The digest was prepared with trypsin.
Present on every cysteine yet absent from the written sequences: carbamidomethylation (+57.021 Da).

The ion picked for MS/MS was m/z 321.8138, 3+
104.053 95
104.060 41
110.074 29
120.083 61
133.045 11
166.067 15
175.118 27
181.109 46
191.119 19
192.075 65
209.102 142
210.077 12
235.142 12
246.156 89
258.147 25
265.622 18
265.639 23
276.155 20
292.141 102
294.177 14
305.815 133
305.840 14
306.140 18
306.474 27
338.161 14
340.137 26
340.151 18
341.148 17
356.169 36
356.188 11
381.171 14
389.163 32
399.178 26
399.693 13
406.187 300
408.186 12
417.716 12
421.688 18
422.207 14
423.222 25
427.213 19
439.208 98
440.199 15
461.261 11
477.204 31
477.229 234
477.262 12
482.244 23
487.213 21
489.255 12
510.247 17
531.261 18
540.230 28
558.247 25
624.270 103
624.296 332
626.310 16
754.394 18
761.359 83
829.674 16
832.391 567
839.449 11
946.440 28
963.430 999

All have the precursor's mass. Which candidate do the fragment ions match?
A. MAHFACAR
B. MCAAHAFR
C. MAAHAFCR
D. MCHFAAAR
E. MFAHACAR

A: MAHFACAR.

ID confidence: secure
Fragment annotation: 104.053 immonium M, 110.074 immonium H, 120.083 immonium F, 175.118 y1, 181.109 internal AH-CO, 209.102 internal AH, 246.156 y2, 340.137 b3, 356.169 internal AHF, 389.163 y3-NH3, 406.187 y3, 408.186 y7-NH3++, 477.229 y4, 487.213 b4, 540.230 b5-H2O, 558.247 b5, 624.296 y5, 761.359 y6, 832.391 y7, 963.430 precursor